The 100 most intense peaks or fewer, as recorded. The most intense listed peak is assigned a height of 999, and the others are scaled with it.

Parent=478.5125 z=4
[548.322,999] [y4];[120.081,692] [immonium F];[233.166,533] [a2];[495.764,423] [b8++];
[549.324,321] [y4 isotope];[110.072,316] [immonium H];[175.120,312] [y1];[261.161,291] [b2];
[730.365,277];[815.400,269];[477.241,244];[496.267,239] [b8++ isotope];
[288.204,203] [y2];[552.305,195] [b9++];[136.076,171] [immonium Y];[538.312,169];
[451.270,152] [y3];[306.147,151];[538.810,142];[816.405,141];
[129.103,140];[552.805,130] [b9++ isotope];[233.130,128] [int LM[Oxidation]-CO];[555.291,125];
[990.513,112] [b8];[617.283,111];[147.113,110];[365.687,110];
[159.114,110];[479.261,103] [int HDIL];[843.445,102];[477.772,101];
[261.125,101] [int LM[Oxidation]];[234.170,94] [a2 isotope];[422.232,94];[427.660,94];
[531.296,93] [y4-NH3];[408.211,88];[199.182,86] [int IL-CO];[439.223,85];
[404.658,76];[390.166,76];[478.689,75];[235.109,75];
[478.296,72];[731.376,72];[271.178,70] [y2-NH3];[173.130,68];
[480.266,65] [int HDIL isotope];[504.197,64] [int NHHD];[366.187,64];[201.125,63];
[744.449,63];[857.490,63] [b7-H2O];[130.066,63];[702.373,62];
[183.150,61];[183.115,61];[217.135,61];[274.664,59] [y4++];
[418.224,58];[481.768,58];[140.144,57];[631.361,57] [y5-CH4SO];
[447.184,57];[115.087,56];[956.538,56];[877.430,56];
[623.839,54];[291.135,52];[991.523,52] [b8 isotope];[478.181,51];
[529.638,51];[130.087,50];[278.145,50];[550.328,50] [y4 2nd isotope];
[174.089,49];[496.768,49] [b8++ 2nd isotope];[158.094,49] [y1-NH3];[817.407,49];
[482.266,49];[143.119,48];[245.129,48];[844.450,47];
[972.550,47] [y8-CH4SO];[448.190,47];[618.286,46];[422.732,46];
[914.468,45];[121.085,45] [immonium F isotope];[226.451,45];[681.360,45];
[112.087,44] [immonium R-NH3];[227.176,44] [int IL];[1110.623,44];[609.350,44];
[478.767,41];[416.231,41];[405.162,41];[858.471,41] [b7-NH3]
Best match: LFILNHHDILM[Oxidation]PYLR [99%]
Monoisotopic mass: 1910.0237 Da
Explained intensity: 56%
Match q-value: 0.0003
Residues whose order the peaks leave open: L1-F2, I3-D8, L10-M11

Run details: Enzymatic digestion was performed using trypsin. MS/MS fragmentation: HCD.